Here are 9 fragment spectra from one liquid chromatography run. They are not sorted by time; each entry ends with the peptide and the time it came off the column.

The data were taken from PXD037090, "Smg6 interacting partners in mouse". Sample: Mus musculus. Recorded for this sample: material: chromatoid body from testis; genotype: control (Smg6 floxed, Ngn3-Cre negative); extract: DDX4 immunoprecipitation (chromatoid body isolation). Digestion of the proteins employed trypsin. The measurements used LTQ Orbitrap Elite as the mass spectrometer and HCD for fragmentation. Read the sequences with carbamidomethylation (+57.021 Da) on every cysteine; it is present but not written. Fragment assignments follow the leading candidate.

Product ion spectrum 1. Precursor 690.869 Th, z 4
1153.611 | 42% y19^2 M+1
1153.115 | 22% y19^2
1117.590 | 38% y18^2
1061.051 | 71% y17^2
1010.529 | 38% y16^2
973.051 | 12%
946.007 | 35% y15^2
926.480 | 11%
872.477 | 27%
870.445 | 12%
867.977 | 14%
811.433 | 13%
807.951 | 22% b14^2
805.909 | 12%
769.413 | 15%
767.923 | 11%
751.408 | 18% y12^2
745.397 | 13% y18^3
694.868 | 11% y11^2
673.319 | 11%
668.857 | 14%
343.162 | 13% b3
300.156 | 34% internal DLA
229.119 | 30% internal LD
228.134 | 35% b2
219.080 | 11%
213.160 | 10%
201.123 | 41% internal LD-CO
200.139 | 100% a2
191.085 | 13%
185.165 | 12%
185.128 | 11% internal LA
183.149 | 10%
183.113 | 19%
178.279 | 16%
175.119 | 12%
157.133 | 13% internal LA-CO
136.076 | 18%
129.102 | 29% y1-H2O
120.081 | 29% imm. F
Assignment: NLDLALTEFELINKEEELLEKEK 99%
Eluted at 32.7 min

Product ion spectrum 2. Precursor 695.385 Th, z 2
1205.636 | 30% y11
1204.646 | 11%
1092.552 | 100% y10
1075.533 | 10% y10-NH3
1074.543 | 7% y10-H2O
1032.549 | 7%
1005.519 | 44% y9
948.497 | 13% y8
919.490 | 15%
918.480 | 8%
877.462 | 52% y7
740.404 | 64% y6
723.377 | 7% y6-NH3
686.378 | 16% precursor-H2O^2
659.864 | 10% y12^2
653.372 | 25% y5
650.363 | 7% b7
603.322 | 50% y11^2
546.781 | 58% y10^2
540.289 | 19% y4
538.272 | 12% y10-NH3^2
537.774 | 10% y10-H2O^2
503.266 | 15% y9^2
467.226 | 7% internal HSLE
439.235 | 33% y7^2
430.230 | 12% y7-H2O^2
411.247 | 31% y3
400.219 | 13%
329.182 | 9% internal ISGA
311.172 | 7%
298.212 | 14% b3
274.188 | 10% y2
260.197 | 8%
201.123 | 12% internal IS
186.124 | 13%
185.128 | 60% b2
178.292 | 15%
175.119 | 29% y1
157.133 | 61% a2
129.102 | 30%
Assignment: ALISGAHSLEHVR 99%
Eluted at 11.8 min

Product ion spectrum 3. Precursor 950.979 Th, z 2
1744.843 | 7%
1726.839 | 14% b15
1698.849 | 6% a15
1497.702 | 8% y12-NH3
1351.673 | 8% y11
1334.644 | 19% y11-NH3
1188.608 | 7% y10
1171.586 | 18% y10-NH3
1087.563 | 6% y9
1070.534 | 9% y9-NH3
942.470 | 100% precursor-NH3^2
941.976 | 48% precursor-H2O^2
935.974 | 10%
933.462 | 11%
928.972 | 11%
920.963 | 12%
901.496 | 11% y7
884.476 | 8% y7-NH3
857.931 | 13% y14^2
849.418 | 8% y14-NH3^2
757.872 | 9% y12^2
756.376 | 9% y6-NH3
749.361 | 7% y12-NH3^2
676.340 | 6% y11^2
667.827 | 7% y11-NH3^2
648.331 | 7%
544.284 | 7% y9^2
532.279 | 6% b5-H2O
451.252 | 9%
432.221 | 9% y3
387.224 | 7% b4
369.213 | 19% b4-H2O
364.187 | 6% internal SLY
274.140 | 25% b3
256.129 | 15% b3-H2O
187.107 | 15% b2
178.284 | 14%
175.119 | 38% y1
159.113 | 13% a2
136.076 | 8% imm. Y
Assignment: SVSLYYTGEKGQRQER 99%
Eluted at 10.4 min

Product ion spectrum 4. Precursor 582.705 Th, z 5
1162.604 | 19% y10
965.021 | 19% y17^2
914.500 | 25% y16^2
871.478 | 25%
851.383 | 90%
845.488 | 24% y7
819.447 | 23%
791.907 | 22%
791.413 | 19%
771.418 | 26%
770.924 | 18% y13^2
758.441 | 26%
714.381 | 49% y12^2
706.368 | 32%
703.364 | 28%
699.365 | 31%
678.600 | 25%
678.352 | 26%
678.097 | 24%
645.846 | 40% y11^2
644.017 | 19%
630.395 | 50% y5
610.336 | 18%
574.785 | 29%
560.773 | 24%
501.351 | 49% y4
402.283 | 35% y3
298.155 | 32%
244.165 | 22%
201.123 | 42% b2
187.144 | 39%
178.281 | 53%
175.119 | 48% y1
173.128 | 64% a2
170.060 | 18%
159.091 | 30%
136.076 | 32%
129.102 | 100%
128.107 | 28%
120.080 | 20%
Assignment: VTLGHEESQTSSLLHKDTTSQEVVKR 99%
Eluted at 13.6 min

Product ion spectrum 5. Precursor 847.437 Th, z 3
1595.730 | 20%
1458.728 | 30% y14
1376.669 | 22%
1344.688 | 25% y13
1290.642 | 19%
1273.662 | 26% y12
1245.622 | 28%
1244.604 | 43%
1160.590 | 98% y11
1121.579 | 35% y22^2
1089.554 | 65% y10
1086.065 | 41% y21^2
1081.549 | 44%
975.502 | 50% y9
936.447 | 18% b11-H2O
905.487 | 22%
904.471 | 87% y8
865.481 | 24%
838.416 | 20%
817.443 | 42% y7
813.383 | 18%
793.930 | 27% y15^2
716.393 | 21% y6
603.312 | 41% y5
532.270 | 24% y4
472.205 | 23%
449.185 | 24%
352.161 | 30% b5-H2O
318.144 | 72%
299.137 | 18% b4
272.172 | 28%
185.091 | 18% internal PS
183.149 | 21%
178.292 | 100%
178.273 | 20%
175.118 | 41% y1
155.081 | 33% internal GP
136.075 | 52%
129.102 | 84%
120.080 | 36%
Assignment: GGPSAGDVEAIKNAIANASTLAEVER 99%
Eluted at 30.1 min

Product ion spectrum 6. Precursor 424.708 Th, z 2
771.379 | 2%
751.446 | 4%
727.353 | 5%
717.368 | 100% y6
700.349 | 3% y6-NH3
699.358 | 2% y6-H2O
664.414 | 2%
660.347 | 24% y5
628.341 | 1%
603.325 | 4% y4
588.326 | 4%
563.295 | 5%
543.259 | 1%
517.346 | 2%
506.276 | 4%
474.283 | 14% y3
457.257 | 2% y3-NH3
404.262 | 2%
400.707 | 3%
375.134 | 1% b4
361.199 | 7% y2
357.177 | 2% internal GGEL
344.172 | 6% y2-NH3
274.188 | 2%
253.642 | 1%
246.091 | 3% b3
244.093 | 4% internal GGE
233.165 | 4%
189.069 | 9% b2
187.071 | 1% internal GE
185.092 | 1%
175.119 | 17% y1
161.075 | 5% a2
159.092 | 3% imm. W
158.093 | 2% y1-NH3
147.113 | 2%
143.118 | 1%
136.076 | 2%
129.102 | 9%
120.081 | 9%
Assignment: MGGELWR 99%
Eluted at 15.6 min

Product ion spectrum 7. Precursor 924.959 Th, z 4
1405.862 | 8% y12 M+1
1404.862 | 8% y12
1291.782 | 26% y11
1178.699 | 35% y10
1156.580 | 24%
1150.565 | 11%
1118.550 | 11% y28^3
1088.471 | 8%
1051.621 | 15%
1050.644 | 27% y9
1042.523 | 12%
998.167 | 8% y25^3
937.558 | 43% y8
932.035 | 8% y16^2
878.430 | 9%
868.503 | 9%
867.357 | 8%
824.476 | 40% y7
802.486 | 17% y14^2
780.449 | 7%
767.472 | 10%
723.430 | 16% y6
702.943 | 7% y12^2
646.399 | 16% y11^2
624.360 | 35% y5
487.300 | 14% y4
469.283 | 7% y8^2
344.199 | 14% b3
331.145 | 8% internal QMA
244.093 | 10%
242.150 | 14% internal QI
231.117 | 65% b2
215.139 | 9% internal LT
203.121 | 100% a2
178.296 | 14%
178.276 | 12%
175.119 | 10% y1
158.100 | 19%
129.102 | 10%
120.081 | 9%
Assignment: MVLTEMPYHSEEEEEQMAQILQILTVHAQLR 99%
Eluted at 35.7 min

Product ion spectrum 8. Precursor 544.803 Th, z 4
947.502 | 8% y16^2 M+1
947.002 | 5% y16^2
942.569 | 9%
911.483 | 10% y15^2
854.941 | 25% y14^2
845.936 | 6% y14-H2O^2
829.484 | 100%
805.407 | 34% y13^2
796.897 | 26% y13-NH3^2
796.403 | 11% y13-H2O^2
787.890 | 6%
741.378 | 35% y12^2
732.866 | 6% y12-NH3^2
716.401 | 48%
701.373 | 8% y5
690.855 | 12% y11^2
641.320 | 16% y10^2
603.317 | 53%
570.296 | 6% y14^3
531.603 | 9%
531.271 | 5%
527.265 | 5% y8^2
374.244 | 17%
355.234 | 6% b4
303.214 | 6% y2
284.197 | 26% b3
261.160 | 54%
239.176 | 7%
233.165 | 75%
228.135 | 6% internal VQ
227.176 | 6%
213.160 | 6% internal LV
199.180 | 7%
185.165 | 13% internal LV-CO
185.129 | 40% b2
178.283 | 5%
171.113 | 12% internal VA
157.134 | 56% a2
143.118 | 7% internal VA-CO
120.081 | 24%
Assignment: ALVALVQTVVEHTNPWDRK 99%
Probably mixed in: FLILPDMLK (2+, m/z 545.32): 261.160 [b2]; 374.244 [b3]; 603.317 [y5]; 716.401 [y6]; 829.484 [y7]; 942.569 [y8]
Eluted at 29.5 min

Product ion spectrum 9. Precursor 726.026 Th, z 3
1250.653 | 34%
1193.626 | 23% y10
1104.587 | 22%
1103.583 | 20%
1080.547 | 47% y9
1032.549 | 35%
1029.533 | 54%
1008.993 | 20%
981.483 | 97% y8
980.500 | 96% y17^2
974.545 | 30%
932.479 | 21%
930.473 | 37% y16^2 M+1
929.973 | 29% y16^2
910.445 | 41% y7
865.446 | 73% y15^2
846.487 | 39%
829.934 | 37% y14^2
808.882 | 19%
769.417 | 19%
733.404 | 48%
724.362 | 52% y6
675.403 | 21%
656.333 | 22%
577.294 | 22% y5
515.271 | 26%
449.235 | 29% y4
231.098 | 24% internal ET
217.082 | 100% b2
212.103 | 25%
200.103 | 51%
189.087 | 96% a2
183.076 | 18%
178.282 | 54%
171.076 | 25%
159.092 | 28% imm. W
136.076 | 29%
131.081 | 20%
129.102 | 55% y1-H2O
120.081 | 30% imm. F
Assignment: SETEASLQHLVAWFQSSQK 99%
Eluted at 30.6 min